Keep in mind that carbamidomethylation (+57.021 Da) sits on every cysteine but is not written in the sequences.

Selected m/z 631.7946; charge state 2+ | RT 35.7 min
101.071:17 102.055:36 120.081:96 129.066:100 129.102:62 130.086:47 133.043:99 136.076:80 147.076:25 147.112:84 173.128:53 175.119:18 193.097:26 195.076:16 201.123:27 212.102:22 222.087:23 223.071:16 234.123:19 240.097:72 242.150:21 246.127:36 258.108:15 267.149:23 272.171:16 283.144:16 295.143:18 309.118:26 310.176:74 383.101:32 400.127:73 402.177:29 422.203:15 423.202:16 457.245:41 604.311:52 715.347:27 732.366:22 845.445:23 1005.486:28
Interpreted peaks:
147.112,y1 +K
310.176,y2 +Y
457.245,y3 +F
604.311,y4 +F
732.366,y5 +Q
845.445,y6 +L
1005.486,y7 +C
258.108,b2 +EQ
129.102,y1-18
130.086,y1-17
715.347,y5-17
240.097,b2-18
400.127,b3-18
102.055,a1
242.150,LQ internal
267.149,FF-28 internal
295.143,FF internal
402.177,QCL internal
423.202,QFF internal
101.071,immonium Q
120.081,immonium F
133.043,immonium C(cam)
136.076,immonium Y
Candidate sequences:
1. EQCLQFFYK (confident, 99%)
Theoretical neutral mass: 1261.5801 Da
Mass error: -4.4 ppm
From protein: Meprin A subunit (mep1a.2, A0A1S3MAL5)
Location: 339-347
Organism: Salmo salar
Measured neutral mass: 1261.575 Da
Stretches of unproven order: E1-Q2

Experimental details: Origin (species): Salmo salar. Sample conditions: material: blood serum. Protease used: trypsin. Data were collected with HCD fragmentation on Q Exactive.